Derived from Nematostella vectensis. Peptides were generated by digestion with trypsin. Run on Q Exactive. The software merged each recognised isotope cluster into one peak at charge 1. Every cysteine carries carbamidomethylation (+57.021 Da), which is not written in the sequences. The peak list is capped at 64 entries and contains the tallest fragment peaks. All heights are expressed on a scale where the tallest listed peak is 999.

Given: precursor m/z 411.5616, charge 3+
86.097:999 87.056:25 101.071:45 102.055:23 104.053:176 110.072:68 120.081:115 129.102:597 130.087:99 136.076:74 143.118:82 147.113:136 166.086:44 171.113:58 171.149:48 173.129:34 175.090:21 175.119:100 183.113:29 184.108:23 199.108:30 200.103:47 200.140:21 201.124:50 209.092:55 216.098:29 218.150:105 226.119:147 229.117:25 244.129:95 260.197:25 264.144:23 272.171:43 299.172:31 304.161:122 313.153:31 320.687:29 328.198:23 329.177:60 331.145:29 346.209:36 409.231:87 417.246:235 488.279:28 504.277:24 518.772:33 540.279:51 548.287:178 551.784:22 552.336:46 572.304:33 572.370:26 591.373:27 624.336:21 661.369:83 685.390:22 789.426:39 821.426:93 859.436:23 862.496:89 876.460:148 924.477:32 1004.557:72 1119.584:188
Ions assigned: 147.113 (y1), 218.150 (y2), 346.209 (y3), 417.246 (y4), 548.287 (y5), 661.369 (y6), 789.426 (y7), 876.460 (y8), 1004.557 (y9), 1119.584 (y10), 229.117 (b2), 572.304 (b5), 685.390 (b6), 129.102 (y1-H2O), 130.087 (y1-NH3), 200.140 (y2-H2O), 328.198 (y3-H2O), 859.436 (y8-NH3), 551.784 (y10-NH3^2+), 201.124 (a2), 200.103 (internal-AQ), 216.098 (internal-SQ), 244.129 (internal-DK), 331.145 (internal-MAQ), 86.097 (immonium L/I), 101.071 (immonium Q), 104.053 (immonium M)
Proposed sequence: IDKSQIMAQAK
Reliability: 0.99
Chemical formula: C52H93N15O17S; Error: +2.8 ppm; Matched intensity: 65%; Bond coverage: 10 of 10; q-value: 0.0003; Species: Nematostella vectensis; Measured neutral mass: 1231.663 Da; Stretches of unproven order: none